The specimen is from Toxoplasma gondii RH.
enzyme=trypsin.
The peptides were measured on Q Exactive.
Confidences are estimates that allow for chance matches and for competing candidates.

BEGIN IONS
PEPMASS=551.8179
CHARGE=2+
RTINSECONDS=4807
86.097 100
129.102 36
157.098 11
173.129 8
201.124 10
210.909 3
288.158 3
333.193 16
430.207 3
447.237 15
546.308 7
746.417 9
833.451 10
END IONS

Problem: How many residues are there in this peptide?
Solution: Length: 10 residues.

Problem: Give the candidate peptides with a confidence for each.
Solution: GVISSIVNWK - 0.99

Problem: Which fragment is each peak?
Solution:
333.193,y2
447.237,y3
546.308,y4
746.417,y6
833.451,y7
157.098,b2
430.207,y3-NH3
129.102,a2
173.129,IS-CO internal
201.124,IS internal
288.158,ISS internal
86.097,imm L/I